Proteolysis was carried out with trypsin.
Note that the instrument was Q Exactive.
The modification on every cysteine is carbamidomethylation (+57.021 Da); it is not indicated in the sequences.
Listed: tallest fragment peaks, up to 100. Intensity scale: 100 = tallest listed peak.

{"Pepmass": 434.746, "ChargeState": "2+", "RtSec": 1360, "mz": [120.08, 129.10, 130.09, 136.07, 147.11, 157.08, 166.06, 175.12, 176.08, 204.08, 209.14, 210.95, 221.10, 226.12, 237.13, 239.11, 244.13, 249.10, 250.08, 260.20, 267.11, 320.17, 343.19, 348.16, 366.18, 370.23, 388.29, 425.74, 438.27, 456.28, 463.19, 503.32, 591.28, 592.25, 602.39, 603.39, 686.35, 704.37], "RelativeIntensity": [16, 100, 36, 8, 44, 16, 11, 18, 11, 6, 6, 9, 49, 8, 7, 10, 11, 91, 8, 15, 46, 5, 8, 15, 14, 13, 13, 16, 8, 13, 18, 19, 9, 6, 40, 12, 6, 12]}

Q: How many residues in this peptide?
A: Peptide length = 7 residues.

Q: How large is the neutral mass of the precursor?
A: Take the m/z, subtract 1.00728, multiply what remains by 2, and you get 867.477 Da.

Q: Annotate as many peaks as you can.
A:
mz,ion
147.11,y1 +K
260.20,y2 +L
388.29,y3 +K
503.32,y4 +D
602.39,y5 +V
370.23,y6++ +H
267.11,b2 +EH
366.18,b3 +V
129.10,y1-H2O
130.09,y1-NH3
249.10,b2-H2O
348.16,b3-H2O
463.19,b4-H2O
591.28,b5-H2O
704.37,b6-H2O
239.11,a2
425.74,precursor-H2O++
209.14,internal-HV-CO
237.13,internal-HV
244.13,internal-DK
456.28,internal-VDKL

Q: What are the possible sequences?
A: EHVDKLK
Reliability: 0.99

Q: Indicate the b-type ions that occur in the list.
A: b2 and b3.